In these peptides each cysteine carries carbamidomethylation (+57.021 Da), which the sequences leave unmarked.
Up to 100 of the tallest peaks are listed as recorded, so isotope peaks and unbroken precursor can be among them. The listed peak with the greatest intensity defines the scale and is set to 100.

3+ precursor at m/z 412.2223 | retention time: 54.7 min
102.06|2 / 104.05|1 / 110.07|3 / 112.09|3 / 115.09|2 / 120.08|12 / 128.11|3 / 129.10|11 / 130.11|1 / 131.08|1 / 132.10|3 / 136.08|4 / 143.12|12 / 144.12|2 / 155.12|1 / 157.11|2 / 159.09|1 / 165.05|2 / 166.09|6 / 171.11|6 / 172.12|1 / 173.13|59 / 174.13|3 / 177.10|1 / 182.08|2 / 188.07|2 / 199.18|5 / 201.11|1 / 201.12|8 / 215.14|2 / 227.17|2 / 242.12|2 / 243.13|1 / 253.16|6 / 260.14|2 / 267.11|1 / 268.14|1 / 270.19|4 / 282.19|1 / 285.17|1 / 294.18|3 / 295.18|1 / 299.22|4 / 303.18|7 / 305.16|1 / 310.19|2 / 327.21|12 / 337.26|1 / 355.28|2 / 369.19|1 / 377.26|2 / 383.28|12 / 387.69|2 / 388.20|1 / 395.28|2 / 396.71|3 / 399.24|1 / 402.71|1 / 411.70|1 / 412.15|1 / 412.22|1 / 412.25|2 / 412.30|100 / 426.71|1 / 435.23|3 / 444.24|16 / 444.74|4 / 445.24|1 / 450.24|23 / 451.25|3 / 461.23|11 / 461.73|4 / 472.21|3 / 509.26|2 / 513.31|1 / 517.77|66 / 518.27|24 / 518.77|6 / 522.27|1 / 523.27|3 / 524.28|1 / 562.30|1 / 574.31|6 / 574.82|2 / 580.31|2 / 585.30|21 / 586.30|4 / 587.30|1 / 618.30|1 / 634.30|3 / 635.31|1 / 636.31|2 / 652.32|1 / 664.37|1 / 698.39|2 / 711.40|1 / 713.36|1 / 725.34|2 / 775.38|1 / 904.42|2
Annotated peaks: 102.06: imm(E), 112.09: imm(R-NH3), 120.08: imm(F), 166.09: y1, 173.13: a2, 174.13: a2 M+1, 199.18: internal-LL-CO, 201.12: b2, 215.14: internal-LE-CO, 227.17: internal-LL, 243.13: internal-LE, 285.17: internal-QR, 305.16: y2-NH3, 396.71: y6 2+, 450.24: y3, 451.25: y3 M+1, 461.23: y7 2+, 461.73: y7 2+ M+1, 472.21: internal-ERAD, 509.26: y8-NH3 2+, 517.77: y8 2+, 518.27: y8 2+ M+1, 518.77: y8 2+ M+2, 574.31: y9 2+, 574.82: y9 2+ M+1, 618.30: y5-H2O, 636.31: y5, 775.38: y6-NH3, 904.42: y7-NH3
Possible peptides:
#1 SLLERADQRF (99%)
PTMs: none
Molecular formula: C53H87N17O17
Calculated mass: 1233.6466 Da
Precursor mass error: -1.2 ppm
Share of listed intensity explained: 46%
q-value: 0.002
Protein match: Phosphatidylinositol-3-phosphatase SAC1 (SACM1L, Q9NTJ5)
Position in protein: 157-166
Taxon: Homo sapiens
Termini: one end was not made by the enzyme
Order taken from the database: A6-D7, Q8-R9

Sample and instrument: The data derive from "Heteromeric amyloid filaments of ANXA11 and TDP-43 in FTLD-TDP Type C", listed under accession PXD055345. Organism(s): Homo sapiens. Experimental condition: material: prefrontal cortex, sarkosyl-insoluble filament extract; clinical group: FTLD-TDP type C; extract: sarkosyl-insoluble, chymotrypsin digest; fraction: 2. The enzyme used for digestion was chymotrypsin. Spectra from Q Exactive Plus, fragmentation method HCD.